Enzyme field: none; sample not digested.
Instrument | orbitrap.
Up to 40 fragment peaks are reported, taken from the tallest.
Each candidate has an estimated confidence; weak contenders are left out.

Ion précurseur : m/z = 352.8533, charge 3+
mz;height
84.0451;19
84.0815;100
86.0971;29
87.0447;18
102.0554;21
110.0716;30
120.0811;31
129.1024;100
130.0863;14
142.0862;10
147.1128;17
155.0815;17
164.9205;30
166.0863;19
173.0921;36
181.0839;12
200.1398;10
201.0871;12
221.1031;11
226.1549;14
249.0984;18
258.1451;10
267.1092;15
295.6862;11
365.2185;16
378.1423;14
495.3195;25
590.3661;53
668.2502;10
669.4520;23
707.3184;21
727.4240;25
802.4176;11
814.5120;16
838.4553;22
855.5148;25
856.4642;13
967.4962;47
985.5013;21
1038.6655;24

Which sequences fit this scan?
AEEHPKKAF
Confidence in the match: 0.99

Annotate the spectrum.
- 166.0863: y1+
- 365.2185: y3+
- 590.3661: y5+
- 295.6862: y5++
- 727.4240: y6+
- 856.4642: y7+
- 985.5013: y8+
- 201.0871: b2+
- 838.4553: y7-H2O+
- 967.4962: y8-H2O+
- 802.4176: b7-H2O+
- 173.0921: a2+
- 84.0451: imm. E-H2O
- 84.0815: imm. K-NH3
- 102.0554: imm. E
- 110.0716: imm. H
- 120.0811: imm. F

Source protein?
Synergin gamma (SYNRG, Q9UMZ2), residues 1265 to 1273.